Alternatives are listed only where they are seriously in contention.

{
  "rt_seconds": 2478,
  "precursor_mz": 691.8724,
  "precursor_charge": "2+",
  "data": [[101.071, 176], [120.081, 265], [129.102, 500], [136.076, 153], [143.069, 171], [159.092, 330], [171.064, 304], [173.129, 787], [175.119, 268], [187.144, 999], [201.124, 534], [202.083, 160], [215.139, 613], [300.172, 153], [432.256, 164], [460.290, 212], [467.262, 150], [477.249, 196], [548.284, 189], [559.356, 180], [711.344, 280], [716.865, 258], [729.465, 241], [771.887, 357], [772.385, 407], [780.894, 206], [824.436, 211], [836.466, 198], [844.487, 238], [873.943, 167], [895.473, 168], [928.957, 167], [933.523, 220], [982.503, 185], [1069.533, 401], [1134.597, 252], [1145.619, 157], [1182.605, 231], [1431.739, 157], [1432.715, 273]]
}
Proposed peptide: SILSSALYASWGK [secure]
Molecular formula: C64H99N15O19 | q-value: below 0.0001 | Organism: Cellulophaga lytica
Matched peaks: {"y1-H2O": 129.102, "Y immonium": 136.076, "W immonium": 159.092, "a2": 173.129, "b2": 201.124, "y4": 477.249, "y5": 548.284, "y6": 711.344, "y7": 824.436, "y8": 895.473, "y9": 982.503, "y10": 1069.533, "y11": 1182.605}

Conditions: The study covers Cellulophaga lytica and Pseudosulfitobacter pseudonitzschiae. Experimental condition: material: cells from agar colonies; medium: RMAR agar (1.2% agar). Cleavage enzyme: trypsin. Note that the data were acquired on Orbitrap Exploris 480 with HCD fragmentation.